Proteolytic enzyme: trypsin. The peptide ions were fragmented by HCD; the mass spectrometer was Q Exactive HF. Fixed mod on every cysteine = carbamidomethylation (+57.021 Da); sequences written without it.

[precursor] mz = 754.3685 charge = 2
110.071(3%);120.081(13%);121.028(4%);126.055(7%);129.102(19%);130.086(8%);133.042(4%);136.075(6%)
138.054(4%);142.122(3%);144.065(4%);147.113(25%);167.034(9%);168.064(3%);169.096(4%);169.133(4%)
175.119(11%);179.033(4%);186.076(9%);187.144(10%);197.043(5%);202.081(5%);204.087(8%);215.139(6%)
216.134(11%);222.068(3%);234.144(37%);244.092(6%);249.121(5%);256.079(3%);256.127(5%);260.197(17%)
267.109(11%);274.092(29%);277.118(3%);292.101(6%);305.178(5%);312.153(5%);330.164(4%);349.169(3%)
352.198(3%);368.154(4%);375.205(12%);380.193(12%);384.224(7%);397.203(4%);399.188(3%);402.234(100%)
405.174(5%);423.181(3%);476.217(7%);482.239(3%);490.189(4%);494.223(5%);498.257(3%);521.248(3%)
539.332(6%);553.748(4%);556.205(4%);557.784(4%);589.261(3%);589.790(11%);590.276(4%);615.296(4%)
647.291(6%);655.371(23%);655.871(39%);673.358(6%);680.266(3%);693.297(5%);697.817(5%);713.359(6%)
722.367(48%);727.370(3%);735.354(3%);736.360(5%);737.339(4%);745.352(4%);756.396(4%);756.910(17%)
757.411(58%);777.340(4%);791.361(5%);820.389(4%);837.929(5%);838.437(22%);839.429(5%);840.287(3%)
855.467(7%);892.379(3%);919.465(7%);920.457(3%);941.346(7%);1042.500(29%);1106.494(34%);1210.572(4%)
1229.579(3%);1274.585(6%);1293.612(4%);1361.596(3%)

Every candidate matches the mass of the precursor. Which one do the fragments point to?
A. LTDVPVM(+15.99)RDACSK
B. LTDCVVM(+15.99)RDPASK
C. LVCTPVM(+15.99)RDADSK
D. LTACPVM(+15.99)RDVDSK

Option B, LTDCVVM(+15.99)RDPASK. Looking at matched b and y ions, we get 11 for A, 19 for B, 6 for C and 9 for D.

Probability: 99%
Peak assignments: 147.113 = y1, 234.144 = y2, 305.178 = y3, 402.234 = y4, 673.358 = y6, 820.389 = y7, 919.465 = y8, 589.790 = y10++, 1293.612 = y11, 647.291 = y11++, 697.817 = y12++, 215.139 = b2, 330.164 = b3, 490.189 = b4, 589.261 = b5, 1106.494 = b9, 553.748 = b9++, 1274.585 = b11, 1361.596 = b12, 129.102 = y1-H2O, 130.086 = y1-NH3, 216.134 = y2-H2O, 384.224 = y4-H2O, 756.396 = y7-CH4SO, 855.467 = y8-CH4SO, 557.784 = y10-CH4SO++, 1229.579 = y11-CH4SO, 615.296 = y11-CH4SO++, 312.153 = b3-H2O, 1210.572 = b11-CH4SO, 187.144 = a2, 722.367 = precursor-CH4SO++, 745.352 = precursor-H2O++, 256.127 = internal PAS, 133.042 = C(cam) immonium